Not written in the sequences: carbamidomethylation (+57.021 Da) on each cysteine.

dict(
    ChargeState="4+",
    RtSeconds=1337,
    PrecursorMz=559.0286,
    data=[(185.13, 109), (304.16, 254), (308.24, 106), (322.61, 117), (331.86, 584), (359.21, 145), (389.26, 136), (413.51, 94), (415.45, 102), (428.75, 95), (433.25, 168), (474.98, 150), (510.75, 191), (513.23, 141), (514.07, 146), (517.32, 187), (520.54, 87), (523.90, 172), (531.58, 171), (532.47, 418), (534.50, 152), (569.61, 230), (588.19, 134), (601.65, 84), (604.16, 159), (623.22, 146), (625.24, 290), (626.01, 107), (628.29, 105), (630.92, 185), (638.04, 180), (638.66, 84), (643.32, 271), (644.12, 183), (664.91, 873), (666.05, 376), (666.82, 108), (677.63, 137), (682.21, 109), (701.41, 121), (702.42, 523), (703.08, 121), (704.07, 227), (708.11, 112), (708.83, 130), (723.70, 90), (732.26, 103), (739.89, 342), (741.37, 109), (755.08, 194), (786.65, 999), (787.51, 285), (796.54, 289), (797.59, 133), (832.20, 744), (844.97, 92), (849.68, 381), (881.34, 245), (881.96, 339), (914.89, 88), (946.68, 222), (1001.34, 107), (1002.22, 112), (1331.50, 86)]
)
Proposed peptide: KITEVALM[+15.9949]GHLSCDTKEER
Certainty: 99%
Other possibilities: none in contention
PTMs: oxidation on M8
Formula: C92H157N27O33S2
Precursor mass error: -1.1 ppm
Explained intensity: 44%
Stretches of unproven order: T3-E4, L11-C13, T15-K16, E18-R19
Interpreted peaks: {"b14^2+": 786.65, "y17^3+": 664.91, "y14^2+": 832.20, "y5^2+": 331.86, "y18^3+": 702.42, "y12^2+": 739.89, "y13^2+": 796.54, "y2": 304.16, "y15^2+": 881.34, "y9^2+": 569.61, "y10^2+": 638.04, "y13^3+": 531.58, "y3": 433.25, "y6^2+": 389.26, "y15^3+": 588.19, "y11": 1331.50}

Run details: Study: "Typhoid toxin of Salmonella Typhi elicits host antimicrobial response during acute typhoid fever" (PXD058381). The analysed material came from Homo sapiens. Sample details: material: blood plasma, immunodepleted of 14 abundant proteins. The protease used was trypsin. Mass spectrometer: LTQ Orbitrap Elite. Fragmentation method: CID. MS2 resolution: low (0.5 m/z tolerance).